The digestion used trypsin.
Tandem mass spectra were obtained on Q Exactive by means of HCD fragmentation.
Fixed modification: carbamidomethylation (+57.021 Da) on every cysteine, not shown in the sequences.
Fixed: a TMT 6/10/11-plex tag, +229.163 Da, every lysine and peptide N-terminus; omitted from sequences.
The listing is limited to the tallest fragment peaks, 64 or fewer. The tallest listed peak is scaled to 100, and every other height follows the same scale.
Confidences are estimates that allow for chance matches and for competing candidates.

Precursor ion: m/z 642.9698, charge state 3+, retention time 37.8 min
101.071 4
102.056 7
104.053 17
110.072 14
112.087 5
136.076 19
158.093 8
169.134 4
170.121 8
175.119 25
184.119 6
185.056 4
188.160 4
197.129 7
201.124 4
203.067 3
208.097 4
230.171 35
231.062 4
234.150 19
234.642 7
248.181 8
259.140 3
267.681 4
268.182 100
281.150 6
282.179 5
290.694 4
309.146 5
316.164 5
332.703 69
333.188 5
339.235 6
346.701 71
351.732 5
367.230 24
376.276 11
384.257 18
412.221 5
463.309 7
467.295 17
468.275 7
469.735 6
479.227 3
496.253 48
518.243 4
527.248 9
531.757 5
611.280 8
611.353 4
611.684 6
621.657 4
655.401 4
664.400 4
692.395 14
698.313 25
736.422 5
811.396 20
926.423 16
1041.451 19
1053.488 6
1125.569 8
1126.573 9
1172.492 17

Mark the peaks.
{"175.119": "y(1) +R", "333.188": "y(3) +GT", "496.253": "y(4) +Y", "611.280": "y(5) +D", "698.313": "y(6) +S", "811.396": "y(7) +L", "926.423": "y(8) +D", "367.230": "b(1) +H", "184.119": "b(1)^2+", "611.353": "b(3) +ML", "158.093": "y(1)-NH3", "259.140": "y(2)-NH3", "316.164": "y(3)-NH3", "479.227": "y(4)-NH3", "339.235": "a(1)", "102.056": "immonium E", "104.053": "immonium M", "110.072": "immonium H", "112.087": "immonium R-NH3", "136.076": "immonium Y", "230.171": "whole tag"}

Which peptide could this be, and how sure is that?
HMLEM(ox)NDLSDYGTR (very strong, 98%)